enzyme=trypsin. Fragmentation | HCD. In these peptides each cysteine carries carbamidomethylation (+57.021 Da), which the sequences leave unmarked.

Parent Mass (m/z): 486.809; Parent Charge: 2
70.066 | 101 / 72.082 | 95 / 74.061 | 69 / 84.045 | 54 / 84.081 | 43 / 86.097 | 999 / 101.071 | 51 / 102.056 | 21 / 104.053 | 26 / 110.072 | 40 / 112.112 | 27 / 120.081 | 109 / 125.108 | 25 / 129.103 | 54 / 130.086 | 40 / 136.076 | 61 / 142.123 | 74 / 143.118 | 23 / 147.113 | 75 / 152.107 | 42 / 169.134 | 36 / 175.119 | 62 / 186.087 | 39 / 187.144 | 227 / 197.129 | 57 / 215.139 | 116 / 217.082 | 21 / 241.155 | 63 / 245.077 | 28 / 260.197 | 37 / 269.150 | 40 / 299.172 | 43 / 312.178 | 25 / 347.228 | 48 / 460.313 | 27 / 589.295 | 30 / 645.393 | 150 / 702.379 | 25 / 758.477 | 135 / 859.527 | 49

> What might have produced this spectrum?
{"LTIGQLSLK": 0.99}

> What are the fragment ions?
74.061 is imm(T); 84.045 is imm(Q-NH3); 84.081 is imm(K-NH3); 86.097 is imm(L/I); 101.071 is imm(Q); 129.103 is y1-H2O; 130.086 is y1-NH3; 147.113 is y1; 186.087 is int. GQ; 187.144 is a2; 197.129 is b2-H2O; 215.139 is b2; 260.197 is y2; 299.172 is int. IGQ; 347.228 is y3; 460.313 is y4; 645.393 is y6; 758.477 is y7; 859.527 is y8

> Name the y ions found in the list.
y1, y2, y3, y4, y6, y7 and y8.

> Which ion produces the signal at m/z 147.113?
The annotation at m/z 147.113 is y1, which stands for the last residue (K), charge 1+.

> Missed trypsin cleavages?
No.

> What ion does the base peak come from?
At m/z 86.097: imm(L/I), corresponding to the immonium ion of leucine or isoleucine.